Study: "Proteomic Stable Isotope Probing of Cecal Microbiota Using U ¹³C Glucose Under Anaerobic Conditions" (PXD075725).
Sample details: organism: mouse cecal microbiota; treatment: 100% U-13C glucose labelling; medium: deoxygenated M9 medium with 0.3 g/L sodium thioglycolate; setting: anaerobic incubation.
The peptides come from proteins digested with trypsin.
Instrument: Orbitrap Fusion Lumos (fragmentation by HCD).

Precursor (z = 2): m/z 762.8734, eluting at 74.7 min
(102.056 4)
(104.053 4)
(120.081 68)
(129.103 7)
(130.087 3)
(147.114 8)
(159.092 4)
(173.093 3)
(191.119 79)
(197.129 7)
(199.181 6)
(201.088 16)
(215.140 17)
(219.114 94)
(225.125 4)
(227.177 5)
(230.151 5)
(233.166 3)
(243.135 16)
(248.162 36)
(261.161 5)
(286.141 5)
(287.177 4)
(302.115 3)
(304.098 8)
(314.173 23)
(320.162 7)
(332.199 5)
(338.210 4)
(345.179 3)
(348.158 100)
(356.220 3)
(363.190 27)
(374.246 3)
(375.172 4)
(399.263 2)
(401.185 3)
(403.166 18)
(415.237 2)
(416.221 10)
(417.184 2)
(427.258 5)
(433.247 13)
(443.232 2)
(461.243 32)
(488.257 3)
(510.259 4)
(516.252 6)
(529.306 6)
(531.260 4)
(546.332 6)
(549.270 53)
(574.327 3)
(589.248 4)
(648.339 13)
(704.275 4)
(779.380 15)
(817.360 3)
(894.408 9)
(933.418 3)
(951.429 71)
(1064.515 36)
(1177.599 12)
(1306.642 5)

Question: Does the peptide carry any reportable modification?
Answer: Modifications to report: none.

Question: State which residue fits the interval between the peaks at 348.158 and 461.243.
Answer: gap=113.085; residue=leucine or isoleucine (L/I); residue mass=113.084

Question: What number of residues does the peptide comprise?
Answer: 13 residues.

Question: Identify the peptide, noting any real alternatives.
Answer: FAELLGDMVWDTK, probability 99%

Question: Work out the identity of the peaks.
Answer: E immonium = 102.056; M immonium = 104.053; F immonium = 120.081; y1-H2O = 129.103; y1-NH3 = 130.087; y1 = 147.114; W immonium = 159.092; internal AE-CO = 173.093; a2 = 191.119; internal LL-CO = 199.181; internal AE = 201.088; internal EL-CO = 215.140; b2 = 219.114; internal EL-H2O = 225.125; internal LL = 227.177; y2-H2O = 230.151; internal EL = 243.135; y2 = 248.162; internal LGD = 286.141; internal WD = 302.115; internal GDM = 304.098; internal AEL = 314.173; a3 = 320.162; internal ELL-H2O = 338.210; y3-H2O = 345.179; b3 = 348.158; internal ELL = 356.220; y3 = 363.190; internal VWD = 401.185; internal WDT = 403.166; internal LGDM = 417.184; internal AELL = 427.258; a4 = 433.247; b4-H2O = 443.232; b4 = 461.243; y4-H2O = 531.260; a5 = 546.332; y4 = 549.270; b5 = 574.327; y5 = 648.339; y6 = 779.380; y7 = 894.408; y8-H2O = 933.418; y8 = 951.429; y9 = 1064.515; y10 = 1177.599; y11 = 1306.642